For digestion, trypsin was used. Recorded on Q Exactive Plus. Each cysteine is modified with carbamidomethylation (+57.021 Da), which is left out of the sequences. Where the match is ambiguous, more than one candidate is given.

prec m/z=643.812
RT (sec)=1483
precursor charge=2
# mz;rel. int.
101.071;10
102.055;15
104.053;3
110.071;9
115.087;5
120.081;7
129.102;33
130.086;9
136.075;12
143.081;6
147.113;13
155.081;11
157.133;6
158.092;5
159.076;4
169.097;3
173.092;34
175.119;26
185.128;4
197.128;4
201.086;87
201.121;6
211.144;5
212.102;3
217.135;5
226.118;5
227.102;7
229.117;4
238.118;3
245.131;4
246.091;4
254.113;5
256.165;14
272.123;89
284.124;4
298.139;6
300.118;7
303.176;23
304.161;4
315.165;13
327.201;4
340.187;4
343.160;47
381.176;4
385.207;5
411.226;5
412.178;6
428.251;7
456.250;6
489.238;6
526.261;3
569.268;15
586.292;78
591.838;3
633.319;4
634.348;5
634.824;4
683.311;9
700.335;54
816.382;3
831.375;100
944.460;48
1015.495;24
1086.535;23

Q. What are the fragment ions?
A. 175.12 y1 +R, 303.18 y2 +Q, 489.24 y4 +GE, 586.29 y5 +P, 700.34 y6 +N, 831.38 y7 +M, 944.46 y8 +I, 1015.50 y9 +A, 1086.54 y10 +A, 201.09 b2 +AE, 272.12 b3 +A, 343.16 b4 +A, 158.09 y1-NH3, 254.11 b3-H2O, 569.27 b6-H2O, 683.31 b7-H2O, 173.09 a2, 315.17 a4, 115.09 internal AA-CO, 143.08 internal AA, 155.08 internal PG, 157.13 internal AI-CO, 185.13 internal AI, 212.10 internal NP, 217.14 internal IM-CO, 245.13 internal IM, 246.09 internal MN, 256.17 internal AAI, 284.12 internal PGE, 385.21 internal EAAI, 412.18 internal PGEQ, 101.07 imm. Q, 102.06 imm. E, 104.05 imm. M

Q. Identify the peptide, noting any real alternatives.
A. AEAAIMNPGEQR (high, 99%)